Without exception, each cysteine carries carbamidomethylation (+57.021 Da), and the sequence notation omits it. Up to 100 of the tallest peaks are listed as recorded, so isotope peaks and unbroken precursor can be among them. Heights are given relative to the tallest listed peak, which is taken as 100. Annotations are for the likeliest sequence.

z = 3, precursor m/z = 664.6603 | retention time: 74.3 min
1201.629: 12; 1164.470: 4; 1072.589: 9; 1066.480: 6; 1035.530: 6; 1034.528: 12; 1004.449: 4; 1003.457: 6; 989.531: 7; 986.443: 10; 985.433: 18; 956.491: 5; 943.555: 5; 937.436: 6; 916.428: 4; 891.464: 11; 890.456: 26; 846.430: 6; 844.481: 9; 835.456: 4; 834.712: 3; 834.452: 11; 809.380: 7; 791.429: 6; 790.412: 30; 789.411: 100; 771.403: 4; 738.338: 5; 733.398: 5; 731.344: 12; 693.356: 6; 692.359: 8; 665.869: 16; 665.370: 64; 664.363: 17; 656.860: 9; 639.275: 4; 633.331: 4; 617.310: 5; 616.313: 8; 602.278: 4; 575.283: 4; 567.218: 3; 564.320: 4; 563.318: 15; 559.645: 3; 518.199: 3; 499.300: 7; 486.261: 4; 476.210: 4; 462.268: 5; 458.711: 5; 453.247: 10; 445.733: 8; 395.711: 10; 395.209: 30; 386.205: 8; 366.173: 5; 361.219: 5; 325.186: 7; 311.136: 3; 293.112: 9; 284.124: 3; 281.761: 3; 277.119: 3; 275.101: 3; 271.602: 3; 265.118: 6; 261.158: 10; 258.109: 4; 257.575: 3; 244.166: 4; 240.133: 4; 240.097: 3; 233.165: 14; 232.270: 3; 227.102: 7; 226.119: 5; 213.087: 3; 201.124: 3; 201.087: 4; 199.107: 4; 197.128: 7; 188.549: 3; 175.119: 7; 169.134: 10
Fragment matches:
* 175.119 = y1 +R
* 361.219 = y3 +VS
* 462.268 = y4 +T
* 563.318 = y5 +T
* 692.359 = y6 +E
* 789.411 = y7 +P
* 395.209 = y7^2+
* 890.456 = y8 +T
* 445.733 = y8^2+
* 989.531 = y9 +V
* 197.128 = b2 +PV
* 325.186 = b3 +Q
* 453.247 = b4 +Q
* 616.313 = b5 +Y
* 731.344 = b6 +D
* 916.428 = b8 +QG
* 1003.457 = b9 +S
* 771.403 = y7-H2O
* 386.205 = y7-H2O^2+
* 486.261 = y9-H2O^2+
* 985.433 = b9-H2O
* 169.134 = a2
* 199.107 = int TP
* 201.124 = int VT
* 227.102 = int PE
* 395.711 = y7^2+ isotope
* 564.320 = y5 isotope
* 790.412 = y7 isotope
* 891.464 = y8 isotope
* 986.443 = b9-H2O isotope
Call: PVQQYDQGSVTPETTVSR [high]
Chemical formula: C84H134N24O32
Mass error: -0.3 ppm
Intensity explained: 50%
Bond coverage: 14 of 17
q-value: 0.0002
Neutral mass: 1990.959 Da

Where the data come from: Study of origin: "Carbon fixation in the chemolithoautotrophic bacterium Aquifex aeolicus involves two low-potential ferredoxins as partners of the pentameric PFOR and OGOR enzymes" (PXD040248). This one is from Aquifex aeolicus. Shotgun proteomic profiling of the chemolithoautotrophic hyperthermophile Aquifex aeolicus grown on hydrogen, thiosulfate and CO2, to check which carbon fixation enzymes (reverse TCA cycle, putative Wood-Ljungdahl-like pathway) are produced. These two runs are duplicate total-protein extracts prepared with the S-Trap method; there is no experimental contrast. Conditions of this sample: strain: VF5; material: cells; medium: SME mineral medium with thiosulfate under H2/CO2; time: late exponential phase; extract: total protein extract (5% SDS), S-Trap digestion. Digestion: trypsin. The mass spectrometer used was Q Exactive, with HCD as the fragmentation method.